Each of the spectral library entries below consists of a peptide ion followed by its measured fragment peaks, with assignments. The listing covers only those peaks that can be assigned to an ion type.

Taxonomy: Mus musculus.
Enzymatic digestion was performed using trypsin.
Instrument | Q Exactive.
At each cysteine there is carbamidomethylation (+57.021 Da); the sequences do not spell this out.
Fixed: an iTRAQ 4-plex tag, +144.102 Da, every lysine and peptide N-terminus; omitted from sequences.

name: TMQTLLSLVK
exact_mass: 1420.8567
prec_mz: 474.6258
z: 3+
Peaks
101.071 / 3 [immonium Q] | 145.108 / 15 [whole tag] |
173.128 / 22 [internal-LS-28] | 183.113 / 3 [internal-LS-18] |
201.123 / 12 [internal-LS] | 246.156 / 11 [b1] |
291.215 / 100 [y1] | 377.197 / 13 [b2] |
390.283 / 77 [y2] | 477.261 / 7 [a3] |
503.368 / 17 [y3] | 505.256 / 42 [b3] |
578.309 / 5 [a4] | 588.293 / 65 [b4-18] |
590.399 / 45 [y4] | 606.304 / 48 [b4] |
685.475 / 3 [y5-18] | 691.393 / 5 [a5] |
701.378 / 16 [b5-18] | 703.483 / 14 [y5] |
719.388 / 22 [b5] | 832.474 / 3 [b6] |
901.494 / 9 [b7-18]
END
Posterior probability: 99%